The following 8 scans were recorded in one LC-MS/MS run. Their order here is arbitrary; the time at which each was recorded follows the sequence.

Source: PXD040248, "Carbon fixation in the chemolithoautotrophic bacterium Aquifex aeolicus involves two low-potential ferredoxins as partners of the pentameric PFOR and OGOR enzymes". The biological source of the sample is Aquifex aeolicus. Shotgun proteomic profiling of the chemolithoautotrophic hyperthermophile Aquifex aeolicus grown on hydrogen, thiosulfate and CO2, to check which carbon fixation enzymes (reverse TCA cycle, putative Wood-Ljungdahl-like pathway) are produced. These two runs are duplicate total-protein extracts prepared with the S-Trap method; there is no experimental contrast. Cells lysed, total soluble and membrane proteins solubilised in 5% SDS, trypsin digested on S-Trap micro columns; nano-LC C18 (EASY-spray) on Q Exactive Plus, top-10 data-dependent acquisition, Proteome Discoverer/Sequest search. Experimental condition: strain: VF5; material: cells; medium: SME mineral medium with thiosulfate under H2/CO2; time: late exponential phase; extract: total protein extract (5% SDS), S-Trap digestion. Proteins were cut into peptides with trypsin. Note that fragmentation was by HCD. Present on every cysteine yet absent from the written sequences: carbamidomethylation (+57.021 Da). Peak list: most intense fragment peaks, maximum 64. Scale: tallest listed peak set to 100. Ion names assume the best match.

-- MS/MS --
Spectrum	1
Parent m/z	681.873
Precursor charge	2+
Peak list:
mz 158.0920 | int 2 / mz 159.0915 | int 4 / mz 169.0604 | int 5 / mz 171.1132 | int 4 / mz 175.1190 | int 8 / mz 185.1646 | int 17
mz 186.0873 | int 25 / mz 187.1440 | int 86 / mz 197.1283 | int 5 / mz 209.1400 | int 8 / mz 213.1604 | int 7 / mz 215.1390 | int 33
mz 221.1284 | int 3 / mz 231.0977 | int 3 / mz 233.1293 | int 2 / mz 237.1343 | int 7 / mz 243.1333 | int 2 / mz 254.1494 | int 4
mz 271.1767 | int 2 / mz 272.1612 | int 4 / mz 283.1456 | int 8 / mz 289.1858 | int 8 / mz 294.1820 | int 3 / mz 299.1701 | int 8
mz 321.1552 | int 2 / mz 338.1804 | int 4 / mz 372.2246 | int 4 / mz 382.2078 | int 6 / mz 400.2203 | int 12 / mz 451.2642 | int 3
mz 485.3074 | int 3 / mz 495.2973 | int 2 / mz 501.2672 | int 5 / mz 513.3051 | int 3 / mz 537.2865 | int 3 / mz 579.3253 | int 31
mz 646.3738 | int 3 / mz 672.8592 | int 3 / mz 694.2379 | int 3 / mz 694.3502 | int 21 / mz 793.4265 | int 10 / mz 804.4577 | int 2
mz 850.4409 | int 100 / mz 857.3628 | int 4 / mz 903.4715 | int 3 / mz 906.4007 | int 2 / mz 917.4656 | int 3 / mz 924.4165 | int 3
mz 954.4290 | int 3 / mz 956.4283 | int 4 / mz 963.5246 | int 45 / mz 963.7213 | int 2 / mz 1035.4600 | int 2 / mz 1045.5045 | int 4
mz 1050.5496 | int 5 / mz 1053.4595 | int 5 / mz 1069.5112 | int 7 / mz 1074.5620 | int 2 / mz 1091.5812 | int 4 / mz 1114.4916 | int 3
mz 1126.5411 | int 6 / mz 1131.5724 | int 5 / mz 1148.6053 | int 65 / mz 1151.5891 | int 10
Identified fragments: 175.1190 [y1 +R]; 338.1804 [y2 +Y]; 451.2642 [y3 +L]; 579.3253 [y5 +GA]; 694.3502 [y6 +D]; 793.4265 [y7 +V]; 850.4409 [y8 +G]; 963.5246 [y9 +I]; 1091.5812 [y10 +Q]; 1148.6053 [y11 +G]; 215.1390 [b2 +TI]; 272.1612 [b3 +G]; 400.2203 [b4 +Q]; 513.3051 [b5 +I]; 158.0920 [y1-NH3]; 321.1552 [y2-NH3]; 1074.5620 [y10-NH3]; 537.2865 [y10-H2O++]; 1131.5724 [y11-NH3]; 197.1283 [b2-H2O]; 254.1494 [b3-H2O]; 382.2078 [b4-H2O]; 495.2973 [b5-H2O]; 187.1440 [a2]; 372.2246 [a4]; 485.3074 [a5]; 672.8592 [parent-H2O++]; 171.1132 [int IG]; 186.0873 [int GQ]; 299.1701 [int IGQ]
Hits:
* TIGQIGVDGALYR: 0.99
Recorded at 101.9 min

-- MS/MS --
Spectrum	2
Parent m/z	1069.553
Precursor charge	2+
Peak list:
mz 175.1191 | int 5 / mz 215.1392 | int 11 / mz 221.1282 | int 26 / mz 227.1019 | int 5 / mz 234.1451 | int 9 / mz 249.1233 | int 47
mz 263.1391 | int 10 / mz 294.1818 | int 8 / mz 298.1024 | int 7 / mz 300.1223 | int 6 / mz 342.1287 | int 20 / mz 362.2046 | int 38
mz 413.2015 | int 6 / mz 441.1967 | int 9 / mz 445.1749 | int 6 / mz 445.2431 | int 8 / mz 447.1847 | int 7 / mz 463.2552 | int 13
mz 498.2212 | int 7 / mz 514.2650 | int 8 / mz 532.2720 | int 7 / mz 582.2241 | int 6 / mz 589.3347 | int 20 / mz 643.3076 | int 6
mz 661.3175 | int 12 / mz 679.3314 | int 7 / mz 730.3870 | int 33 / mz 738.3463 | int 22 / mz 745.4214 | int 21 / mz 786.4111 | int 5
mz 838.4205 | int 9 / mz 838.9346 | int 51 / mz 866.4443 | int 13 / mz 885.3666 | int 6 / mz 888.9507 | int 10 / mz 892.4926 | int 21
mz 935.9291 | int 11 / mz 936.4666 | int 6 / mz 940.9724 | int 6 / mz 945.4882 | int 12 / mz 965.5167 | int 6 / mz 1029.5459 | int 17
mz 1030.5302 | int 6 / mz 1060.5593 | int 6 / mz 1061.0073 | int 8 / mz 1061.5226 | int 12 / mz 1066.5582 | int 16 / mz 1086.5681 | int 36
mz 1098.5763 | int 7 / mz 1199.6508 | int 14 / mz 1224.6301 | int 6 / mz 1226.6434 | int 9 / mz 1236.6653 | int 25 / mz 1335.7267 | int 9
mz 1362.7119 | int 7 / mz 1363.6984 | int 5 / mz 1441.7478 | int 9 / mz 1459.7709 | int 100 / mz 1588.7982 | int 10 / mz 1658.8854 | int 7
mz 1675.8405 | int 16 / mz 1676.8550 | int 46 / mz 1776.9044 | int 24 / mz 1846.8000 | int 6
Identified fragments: 234.1451 [y2 +SK]; 589.3347 [y7]; 745.4214 [y9 +GV]; 892.4926 [y10 +F]; 1029.5459 [y11 +H]; 1086.5681 [y12 +G]; 1199.6508 [y13 +L]; 1362.7119 [y14 +Y]; 1459.7709 [y15 +P]; 730.3870 [y15++]; 1588.7982 [y16 +E]; 1675.8405 [y17 +S]; 838.4205 [y17++]; 945.4882 [y19++ +IT]; 249.1233 [b2 +TF]; 362.2046 [b3 +I]; 463.2552 [b4 +T]; 679.3314 [b6 +SE]; 1776.9044 [b17]; 888.9507 [b17++]; 1441.7478 [y15-H2O]; 445.2431 [b4-H2O]; 532.2720 [b5-H2O]; 661.3175 [b6-H2O]; 221.1282 [a2]; 215.1392 [int IT]; 227.1019 [int EP]
Hits:
* TFITSEPYLGHFGVGGIGASK: 0.99
Recorded at 128.1 min

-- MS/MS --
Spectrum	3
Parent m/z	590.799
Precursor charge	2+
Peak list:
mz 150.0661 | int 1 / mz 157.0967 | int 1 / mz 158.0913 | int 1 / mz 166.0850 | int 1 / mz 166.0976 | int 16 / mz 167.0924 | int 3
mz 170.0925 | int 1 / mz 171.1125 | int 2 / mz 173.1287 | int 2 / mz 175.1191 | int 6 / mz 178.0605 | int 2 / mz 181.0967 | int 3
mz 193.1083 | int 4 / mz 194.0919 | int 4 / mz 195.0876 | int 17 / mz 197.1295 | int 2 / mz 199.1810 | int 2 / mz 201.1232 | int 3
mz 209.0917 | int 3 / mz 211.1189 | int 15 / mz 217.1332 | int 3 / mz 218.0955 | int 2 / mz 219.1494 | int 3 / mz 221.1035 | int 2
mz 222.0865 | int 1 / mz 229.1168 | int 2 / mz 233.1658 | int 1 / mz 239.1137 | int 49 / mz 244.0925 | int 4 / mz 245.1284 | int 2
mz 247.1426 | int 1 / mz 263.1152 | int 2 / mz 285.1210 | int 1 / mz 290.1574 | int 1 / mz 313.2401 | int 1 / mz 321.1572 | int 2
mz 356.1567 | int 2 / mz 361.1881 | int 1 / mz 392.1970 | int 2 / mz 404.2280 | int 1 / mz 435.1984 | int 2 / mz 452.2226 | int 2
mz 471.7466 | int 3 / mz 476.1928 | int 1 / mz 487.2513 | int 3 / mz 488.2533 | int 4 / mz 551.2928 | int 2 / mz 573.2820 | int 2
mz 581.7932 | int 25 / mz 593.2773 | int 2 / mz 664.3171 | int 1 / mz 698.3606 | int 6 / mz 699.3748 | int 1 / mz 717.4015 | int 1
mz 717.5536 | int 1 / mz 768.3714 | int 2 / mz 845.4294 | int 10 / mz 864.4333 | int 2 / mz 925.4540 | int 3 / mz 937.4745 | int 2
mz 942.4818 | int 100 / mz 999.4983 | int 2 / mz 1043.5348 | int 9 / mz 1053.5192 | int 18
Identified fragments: 175.1191 [y1 +R]; 452.2226 [y3 +NY]; 551.2928 [y4 +V]; 698.3606 [y5 +F]; 845.4294 [y6 +F]; 942.4818 [y7 +P]; 471.7466 [y7++]; 1043.5348 [y8 +T]; 239.1137 [b2 +HT]; 158.0913 [y1-NH3]; 321.1572 [y2-NH3]; 435.1984 [y3-NH3]; 925.4540 [y7-NH3]; 221.1035 [b2-H2O]; 211.1189 [a2]; 581.7932 [parent-H2O++]; 217.1332 [int PF-CO]; 219.1494 [int FV-CO]; 245.1284 [int PF]; 247.1426 [int FV]; 361.1881 [int FVN]; 392.1970 [int PFF]; 768.3714 [int PFFVNY]
Hits:
* HTPFFVNYR: 0.99
Recorded at 78.0 min

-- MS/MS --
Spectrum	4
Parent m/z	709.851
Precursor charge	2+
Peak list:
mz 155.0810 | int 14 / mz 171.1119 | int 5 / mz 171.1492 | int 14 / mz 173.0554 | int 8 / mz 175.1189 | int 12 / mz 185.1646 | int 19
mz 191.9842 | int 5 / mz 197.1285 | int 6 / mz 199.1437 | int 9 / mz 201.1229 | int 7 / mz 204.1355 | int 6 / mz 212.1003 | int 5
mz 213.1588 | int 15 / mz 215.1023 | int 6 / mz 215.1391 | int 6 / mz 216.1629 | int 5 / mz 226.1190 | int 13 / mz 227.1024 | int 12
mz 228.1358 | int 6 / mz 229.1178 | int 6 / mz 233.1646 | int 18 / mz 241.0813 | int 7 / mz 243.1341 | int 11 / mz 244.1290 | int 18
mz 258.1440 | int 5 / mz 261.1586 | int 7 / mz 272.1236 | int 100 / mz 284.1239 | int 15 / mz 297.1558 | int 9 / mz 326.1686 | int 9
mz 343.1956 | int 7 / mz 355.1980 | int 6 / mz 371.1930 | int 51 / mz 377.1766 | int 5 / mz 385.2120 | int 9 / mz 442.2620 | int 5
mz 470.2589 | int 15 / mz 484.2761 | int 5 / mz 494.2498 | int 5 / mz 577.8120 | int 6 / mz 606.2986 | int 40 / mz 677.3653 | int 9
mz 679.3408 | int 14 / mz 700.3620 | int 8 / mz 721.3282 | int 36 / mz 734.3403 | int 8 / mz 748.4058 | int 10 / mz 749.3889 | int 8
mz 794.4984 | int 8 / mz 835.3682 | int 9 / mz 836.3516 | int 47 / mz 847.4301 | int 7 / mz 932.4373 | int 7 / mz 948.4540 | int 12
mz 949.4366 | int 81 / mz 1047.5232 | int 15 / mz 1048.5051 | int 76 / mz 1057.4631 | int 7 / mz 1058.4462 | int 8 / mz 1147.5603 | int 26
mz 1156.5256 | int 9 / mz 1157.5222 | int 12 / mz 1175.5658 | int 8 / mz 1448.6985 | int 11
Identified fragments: 175.1189 [y1 +R]; 606.2986 [y5]; 721.3282 [y6 +N(deam)]; 836.3516 [y7 +D]; 949.4366 [y8 +I]; 1048.5051 [y9 +V]; 173.0554 [b2 +DG]; 272.1236 [b3 +V]; 371.1930 [b4 +V]; 470.2589 [b5 +V]; 244.1290 [a3]; 343.1956 [a4]; 442.2620 [a5]; 171.1492 [int VV-CO]; 185.1646 [int VI-CO]; 199.1437 [int VV]; 201.1229 [int ID-CO]; 213.1588 [int VI]; 229.1178 [int ID]
Hits:
* DGVVVIDN(deam)SSAWR: 0.99
Recorded at 114.6 min

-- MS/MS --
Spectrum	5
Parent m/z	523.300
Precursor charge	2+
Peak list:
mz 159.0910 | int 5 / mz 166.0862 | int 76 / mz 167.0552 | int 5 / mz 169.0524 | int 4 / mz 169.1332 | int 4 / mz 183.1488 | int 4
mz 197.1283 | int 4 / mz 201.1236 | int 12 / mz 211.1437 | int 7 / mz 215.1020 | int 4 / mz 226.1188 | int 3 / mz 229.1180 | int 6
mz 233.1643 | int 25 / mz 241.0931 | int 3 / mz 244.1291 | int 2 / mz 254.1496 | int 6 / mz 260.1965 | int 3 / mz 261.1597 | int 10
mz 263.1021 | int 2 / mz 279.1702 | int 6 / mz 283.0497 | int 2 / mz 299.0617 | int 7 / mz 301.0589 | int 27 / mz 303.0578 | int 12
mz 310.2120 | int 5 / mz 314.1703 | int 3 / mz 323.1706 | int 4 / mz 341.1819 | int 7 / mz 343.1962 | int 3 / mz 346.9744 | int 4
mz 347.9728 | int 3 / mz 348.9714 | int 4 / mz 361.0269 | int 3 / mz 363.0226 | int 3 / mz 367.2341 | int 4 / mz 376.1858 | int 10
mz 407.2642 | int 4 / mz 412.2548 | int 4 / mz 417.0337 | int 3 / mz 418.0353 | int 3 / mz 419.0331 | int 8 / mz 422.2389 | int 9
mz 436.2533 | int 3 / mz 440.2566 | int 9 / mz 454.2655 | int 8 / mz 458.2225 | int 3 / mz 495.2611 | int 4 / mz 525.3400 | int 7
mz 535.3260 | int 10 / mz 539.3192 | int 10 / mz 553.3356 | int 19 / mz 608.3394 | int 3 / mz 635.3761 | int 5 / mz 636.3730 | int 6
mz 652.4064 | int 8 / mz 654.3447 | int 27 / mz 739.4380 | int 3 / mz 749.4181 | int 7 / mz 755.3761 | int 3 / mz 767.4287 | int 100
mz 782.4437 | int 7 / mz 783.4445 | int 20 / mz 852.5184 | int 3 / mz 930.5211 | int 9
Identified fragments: 166.0862 [y1 +F]; 279.1702 [y2 +I]; 211.1437 [b2 +IP]; 310.2120 [b3 +V]; 367.2341 [b4 +G]; 454.2655 [b5 +S]; 553.3356 [b6 +V]; 652.4064 [b7 +V]; 767.4287 [b8 +D]; 261.1597 [y2-H2O]; 376.1858 [y3-H2O]; 436.2533 [b5-H2O]; 535.3260 [b6-H2O]; 749.4181 [b8-H2O]; 183.1488 [a2]; 525.3400 [a6]; 739.4380 [a8]; 169.1332 [int PV-CO]; 197.1283 [int PV]; 201.1236 [int DI-CO]; 215.1020 [int VD]; 226.1188 [int VGS-H2O]; 229.1180 [int DI]; 244.1291 [int VGS]; 254.1496 [int PVG]; 314.1703 [int VVD]; 341.1819 [int PVGS]; 343.1962 [int VGSV]; 539.3192 [int PVGSVV]
Hits:
* IPVGSVVDIF: 0.98
Recorded at 139.7 min

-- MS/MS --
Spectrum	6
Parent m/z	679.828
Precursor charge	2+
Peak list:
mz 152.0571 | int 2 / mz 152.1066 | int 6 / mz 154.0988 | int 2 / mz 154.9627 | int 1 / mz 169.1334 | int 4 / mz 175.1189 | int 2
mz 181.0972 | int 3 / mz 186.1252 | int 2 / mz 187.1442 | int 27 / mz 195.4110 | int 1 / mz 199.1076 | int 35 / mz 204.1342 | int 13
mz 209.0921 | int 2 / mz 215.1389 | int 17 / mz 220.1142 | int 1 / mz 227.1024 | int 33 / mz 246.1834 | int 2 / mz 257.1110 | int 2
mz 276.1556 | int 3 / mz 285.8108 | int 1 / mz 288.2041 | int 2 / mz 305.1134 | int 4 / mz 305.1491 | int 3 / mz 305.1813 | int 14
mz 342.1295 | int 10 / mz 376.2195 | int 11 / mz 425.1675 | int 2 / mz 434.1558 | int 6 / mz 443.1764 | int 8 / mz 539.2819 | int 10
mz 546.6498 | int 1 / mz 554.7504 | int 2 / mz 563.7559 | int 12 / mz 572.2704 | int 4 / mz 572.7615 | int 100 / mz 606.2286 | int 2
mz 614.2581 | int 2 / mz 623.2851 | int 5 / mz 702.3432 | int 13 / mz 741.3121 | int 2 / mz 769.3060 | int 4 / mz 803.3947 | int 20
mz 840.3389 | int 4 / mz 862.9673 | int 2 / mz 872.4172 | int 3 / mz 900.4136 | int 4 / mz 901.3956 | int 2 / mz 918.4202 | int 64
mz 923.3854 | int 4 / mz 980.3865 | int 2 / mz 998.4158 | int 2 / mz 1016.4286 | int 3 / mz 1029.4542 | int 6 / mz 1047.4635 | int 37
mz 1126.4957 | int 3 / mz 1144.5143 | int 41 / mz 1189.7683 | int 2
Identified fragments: 204.1342 [y2 +GK]; 305.1813 [y3 +T]; 376.2195 [y4 +A]; 539.2819 [y5 +Y]; 702.3432 [y6 +Y]; 803.3947 [y7 +T]; 918.4202 [y8 +N(deam)]; 1047.4635 [y9 +E]; 1144.5143 [y10 +P]; 572.7615 [y10++]; 623.2851 [y11++ +T]; 215.1389 [b2 +LT]; 186.1252 [y2-H2O]; 900.4136 [y8-H2O]; 901.3956 [y8-NH3]; 1029.4542 [y9-H2O]; 1126.4957 [y10-H2O]; 563.7559 [y10-H2O++]; 187.1442 [a2]; 181.0972 [int TP-H2O]; 199.1076 [int TP]; 209.0921 [int PE-H2O]; 227.1024 [int PE]; 342.1295 [int PEN(deam)]; 443.1764 [int TPEN(deam)]; 769.3060 [int PEN(deam)TYY]
Hits:
* LTPEN(deam)TYYATGK: 0.99
Recorded at 58.9 min

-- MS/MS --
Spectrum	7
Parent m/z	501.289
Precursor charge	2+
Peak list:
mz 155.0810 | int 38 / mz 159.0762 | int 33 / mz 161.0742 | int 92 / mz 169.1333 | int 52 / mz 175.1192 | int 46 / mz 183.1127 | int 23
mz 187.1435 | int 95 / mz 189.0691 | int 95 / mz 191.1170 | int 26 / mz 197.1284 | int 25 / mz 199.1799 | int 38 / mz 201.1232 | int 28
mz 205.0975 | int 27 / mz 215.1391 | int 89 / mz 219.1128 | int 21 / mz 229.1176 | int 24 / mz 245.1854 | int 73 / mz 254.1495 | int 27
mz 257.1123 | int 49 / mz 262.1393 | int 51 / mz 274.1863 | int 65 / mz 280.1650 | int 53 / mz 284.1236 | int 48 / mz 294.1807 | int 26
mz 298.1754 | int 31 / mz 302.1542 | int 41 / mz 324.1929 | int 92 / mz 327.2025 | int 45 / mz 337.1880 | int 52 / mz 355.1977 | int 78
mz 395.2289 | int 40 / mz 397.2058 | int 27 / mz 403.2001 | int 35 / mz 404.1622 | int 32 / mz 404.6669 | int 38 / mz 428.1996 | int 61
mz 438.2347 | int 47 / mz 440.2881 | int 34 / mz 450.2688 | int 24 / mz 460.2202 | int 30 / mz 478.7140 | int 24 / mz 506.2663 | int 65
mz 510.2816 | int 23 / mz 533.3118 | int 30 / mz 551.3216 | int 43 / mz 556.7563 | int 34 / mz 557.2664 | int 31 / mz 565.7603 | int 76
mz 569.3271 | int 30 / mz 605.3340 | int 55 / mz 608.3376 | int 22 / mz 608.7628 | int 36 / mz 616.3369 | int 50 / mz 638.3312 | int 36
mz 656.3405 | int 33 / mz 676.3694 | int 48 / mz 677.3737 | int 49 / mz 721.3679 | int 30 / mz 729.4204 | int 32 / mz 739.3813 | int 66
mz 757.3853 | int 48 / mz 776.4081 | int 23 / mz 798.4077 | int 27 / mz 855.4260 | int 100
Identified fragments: 245.1854 [y2 +IL]; 189.0691 [b2 +GM]; 302.1542 [b3 +L]; 403.2001 [b4 +T]; 460.2202 [b5 +G]; 557.2664 [b6 +P]; 656.3405 [b7 +V]; 757.3853 [b8 +T]; 638.3312 [b7-H2O]; 739.3813 [b8-H2O]; 161.0742 [a2]; 254.1495 [int GPV]; 280.1650 [int PVT-H2O]; 298.1754 [int PVT]; 355.1977 [int TGPV]
Hits:
* GMLTGPVTIL: 0.99
Recorded at 138.3 min

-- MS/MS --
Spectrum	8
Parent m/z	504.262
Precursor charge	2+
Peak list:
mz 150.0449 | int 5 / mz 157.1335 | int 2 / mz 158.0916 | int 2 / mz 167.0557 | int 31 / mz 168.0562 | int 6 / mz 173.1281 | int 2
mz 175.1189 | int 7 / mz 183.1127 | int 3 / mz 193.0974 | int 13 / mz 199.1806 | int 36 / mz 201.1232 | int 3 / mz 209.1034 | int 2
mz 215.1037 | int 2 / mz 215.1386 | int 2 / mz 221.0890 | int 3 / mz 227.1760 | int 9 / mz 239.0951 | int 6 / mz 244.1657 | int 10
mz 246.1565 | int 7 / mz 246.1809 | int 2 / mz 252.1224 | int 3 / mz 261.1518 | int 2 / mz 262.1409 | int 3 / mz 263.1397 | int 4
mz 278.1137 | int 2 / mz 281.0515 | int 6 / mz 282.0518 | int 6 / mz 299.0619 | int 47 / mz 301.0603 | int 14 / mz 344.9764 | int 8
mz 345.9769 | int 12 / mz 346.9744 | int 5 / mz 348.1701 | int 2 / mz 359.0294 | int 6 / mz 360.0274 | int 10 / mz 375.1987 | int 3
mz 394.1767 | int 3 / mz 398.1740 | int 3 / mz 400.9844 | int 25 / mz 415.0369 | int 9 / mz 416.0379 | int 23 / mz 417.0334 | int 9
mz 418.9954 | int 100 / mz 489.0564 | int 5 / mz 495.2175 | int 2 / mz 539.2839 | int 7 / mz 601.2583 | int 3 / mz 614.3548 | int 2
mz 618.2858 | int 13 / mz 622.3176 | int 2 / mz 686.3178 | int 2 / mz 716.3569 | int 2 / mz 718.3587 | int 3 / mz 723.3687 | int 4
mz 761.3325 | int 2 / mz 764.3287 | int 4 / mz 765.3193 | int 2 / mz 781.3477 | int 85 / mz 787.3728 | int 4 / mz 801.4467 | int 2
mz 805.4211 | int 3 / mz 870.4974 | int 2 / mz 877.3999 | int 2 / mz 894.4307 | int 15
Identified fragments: 175.1189 [y1 +R]; 246.1565 [y2 +A]; 375.1987 [y3 +E]; 618.2858 [y5 +NE]; 781.3477 [y6 +Y]; 894.4307 [y7 +I]; 227.1760 [b2 +II]; 158.0916 [y1-NH3]; 601.2583 [y5-NH3]; 764.3287 [y6-NH3]; 877.3999 [y7-NH3]; 199.1806 [a2]
Hits:
* IIYNEEAR: 0.99
Recorded at 35.7 min